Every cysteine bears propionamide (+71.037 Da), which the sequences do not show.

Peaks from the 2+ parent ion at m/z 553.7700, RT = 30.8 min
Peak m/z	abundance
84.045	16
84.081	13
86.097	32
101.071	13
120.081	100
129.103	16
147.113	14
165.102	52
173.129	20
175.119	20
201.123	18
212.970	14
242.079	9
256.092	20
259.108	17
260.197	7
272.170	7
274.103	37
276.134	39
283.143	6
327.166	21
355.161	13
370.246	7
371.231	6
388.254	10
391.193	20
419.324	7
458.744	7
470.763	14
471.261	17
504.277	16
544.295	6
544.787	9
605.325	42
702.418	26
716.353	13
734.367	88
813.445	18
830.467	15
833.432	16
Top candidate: GDTVETLSER
P(correct): 0.99
Lower-ranked matches: n/a
Modified residues: none
Molecular formula: C44H75N13O20
Calculated monoisotopic mass: 1105.5251 Da
Mass error: +0.3 ppm
Backbone bonds with an ion: 6 of 9
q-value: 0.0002
Organism: Bos taurus
Observed mass: 1105.525 Da
Fragment ions: 84.045 -> E-18 immonium; 86.097 -> L/I immonium; 175.119 -> y(1); 256.092 -> b(3)-18; 274.103 -> b(3); 355.161 -> b(4)-18; 391.193 -> y(3); 458.744 -> y(8)-18^2; 504.277 -> y(4); 605.325 -> y(5); 716.353 -> b(7); 734.367 -> y(6); 833.432 -> y(7)

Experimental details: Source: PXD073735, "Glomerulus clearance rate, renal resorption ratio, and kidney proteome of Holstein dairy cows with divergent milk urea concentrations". Derived from Bos taurus. The sample: strain: German Holstein; material: kidney cortex and medulla; medium: total mixed ration, 15% crude protein. Protein cleavage by trypsin. Which instrument? Q Exactive HF.